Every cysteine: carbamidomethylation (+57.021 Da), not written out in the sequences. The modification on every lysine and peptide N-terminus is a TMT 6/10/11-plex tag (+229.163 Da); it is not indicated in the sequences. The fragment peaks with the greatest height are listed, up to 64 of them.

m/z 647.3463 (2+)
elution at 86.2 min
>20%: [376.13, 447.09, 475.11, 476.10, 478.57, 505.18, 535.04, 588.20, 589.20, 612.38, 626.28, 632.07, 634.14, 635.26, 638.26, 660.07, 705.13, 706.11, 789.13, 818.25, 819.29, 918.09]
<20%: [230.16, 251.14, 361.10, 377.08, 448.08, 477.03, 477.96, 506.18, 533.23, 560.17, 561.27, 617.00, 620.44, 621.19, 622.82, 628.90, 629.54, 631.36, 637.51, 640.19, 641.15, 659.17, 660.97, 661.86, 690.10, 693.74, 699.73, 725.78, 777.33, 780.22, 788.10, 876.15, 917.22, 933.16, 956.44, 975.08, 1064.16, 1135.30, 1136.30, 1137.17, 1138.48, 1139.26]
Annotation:
m/z 818.25: y8
m/z 933.16: y9 +D
m/z 361.10: b1 +M
m/z 476.10: b2 +D
m/z 533.23: b3 +G
m/z 777.33: b5 +LM
m/z 876.15: b6 +V
m/z 975.08: b7 +V
m/z 505.18: a3
m/z 638.26: prec-H2O²⁺
m/z 477.03: b2 13C
Interpretation: MDGLMVVSGR
Match confidence: very strong
Mods: only the fixed ones
Error: -0.2 ppm
Matched intensity: 23%
Cleavages seen: 6 of 9
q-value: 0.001
Protein match: Disco interacting protein 2 homolog C (Dip2c, E9PWR4)
Stretches of unproven order: L4-M5, S8-R10

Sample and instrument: Material from Mus musculus was analysed. The study asks how loss of sacsin, the protein mutated in the inherited cerebellar ataxia ARSACS, causes cellular deficits. Sacsin knockout and wild type human SH-SY5Y cells and mouse primary cortical neurons were profiled by proteome, phosphoproteome, kinome and surfaceome analyses. The single run here is a TMT-multiplexed primary neuron proteome search result that combines both genotypes. Proteins were digested with trypsin. The method of fragmentation was CID. Fragment m/z values are accurate only to about 0.5.